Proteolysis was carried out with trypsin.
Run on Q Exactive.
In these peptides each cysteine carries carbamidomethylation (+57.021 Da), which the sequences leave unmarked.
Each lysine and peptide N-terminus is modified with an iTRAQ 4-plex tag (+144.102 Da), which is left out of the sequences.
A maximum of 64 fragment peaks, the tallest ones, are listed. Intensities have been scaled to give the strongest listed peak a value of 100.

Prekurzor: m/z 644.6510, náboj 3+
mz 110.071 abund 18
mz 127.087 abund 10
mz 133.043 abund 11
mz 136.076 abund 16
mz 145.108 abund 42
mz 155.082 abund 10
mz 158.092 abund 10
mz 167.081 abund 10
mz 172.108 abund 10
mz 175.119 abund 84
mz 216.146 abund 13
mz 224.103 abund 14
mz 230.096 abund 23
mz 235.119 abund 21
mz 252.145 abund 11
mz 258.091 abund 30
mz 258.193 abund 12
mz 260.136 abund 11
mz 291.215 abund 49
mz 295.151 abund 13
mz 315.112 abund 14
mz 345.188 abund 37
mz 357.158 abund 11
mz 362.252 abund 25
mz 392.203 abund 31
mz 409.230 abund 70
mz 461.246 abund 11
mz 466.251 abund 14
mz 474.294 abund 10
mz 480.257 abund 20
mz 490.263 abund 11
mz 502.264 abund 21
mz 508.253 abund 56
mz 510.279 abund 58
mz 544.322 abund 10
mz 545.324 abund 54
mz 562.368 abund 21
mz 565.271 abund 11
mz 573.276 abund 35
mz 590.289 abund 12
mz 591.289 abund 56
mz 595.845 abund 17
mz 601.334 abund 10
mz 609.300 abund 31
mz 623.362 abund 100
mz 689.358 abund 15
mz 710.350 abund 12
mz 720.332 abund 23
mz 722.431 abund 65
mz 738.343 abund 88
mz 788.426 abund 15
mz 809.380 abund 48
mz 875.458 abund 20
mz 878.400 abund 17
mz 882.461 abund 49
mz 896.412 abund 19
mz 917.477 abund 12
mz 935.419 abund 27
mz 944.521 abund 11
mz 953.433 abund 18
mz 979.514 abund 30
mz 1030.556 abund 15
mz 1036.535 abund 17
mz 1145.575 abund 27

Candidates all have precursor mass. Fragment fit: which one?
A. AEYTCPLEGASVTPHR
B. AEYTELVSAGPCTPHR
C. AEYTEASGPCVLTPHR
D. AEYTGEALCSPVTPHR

Option: C; peptide: AEYTEASGPCVLTPHR. Match counts for b and y ions: 7 for A, 8 for B, 17 for C and 7 for D.

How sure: 99%
Fragment annotation:
mz,ion
623.36,y5
738.34,b5
175.12,y1
409.23,y3
722.43,y6
510.28,y4
591.29,b4-18
508.25,b3
882.46,y7
809.38,b6
145.11,tag ion
345.19,b2
609.30,b4
392.20,y3-17
979.51,y8
258.09,internal-PC
935.42,b8-18
720.33,b5-18
230.10,internal-PC-28
235.12,internal-PH
480.26,a3
896.41,b7
110.07,imm(H)
953.43,b8
1036.54,y9
878.40,b7-18
136.08,imm(Y)
315.11,internal-GPC
295.15,y2-17
216.15,b1
710.35,a5
133.04,imm(C(cam))
357.16,internal-PCV
490.26,y8^2
127.09,internal-GP-28
155.08,internal-GP
158.09,y1-17